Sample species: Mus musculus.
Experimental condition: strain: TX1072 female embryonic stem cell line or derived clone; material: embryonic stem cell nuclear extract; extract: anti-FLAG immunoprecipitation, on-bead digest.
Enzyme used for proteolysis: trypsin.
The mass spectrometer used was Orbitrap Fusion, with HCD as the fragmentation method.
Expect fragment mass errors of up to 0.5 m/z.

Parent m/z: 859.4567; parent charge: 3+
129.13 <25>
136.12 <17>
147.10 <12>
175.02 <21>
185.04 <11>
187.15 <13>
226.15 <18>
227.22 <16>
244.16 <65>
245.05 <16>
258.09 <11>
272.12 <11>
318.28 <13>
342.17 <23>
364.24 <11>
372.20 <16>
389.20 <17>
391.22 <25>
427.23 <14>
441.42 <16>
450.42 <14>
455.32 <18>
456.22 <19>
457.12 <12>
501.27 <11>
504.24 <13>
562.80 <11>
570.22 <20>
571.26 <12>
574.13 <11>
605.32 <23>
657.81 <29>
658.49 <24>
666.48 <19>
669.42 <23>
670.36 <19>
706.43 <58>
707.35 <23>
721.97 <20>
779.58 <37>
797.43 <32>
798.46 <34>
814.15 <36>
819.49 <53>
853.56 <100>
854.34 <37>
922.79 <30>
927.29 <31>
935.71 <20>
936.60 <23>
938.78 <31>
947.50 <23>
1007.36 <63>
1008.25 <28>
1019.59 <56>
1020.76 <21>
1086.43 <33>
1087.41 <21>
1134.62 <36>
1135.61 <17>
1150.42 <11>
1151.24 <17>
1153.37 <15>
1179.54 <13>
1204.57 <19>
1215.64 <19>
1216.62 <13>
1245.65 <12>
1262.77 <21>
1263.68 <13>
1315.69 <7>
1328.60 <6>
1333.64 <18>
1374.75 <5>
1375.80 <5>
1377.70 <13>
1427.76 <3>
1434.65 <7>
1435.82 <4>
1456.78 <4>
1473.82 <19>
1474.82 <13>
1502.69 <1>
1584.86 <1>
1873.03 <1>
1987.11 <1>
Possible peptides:
#1 RLTLKDSIGGTGDQDSLLTTLSER, probability 0.99
Theoretical neutral mass: 2575.3453 Da
Error: +1.1 ppm
Share of listed intensity explained: 40%
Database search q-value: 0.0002
From protein: Unconventional myosin-XVIIIa (Myo18a, A0A4Y5WWJ7)
Order taken from the database: R1-D6, S7-T11, S16-L17, S22-E23
Fragment assignments:
ion	m/z
a1	129.13
y1	175.02
b6²⁺	364.24
y3	391.22
y4	504.24
y5	605.32
b13²⁺	657.81
y6	706.43
y6 iso1	707.35
b14²⁺	721.97
b15²⁺	779.58
b16-H2O²⁺	814.15
y7	819.49
p-H2O³⁺	853.56
b18-H2O²⁺	927.29
y9	1019.59
y9 iso1	1020.76
y10	1134.62
y10 iso1	1135.61
y11-NH3	1245.65
y11	1262.77
y11 iso1	1263.68
y12	1377.70
y13	1434.65
y13 iso1	1435.82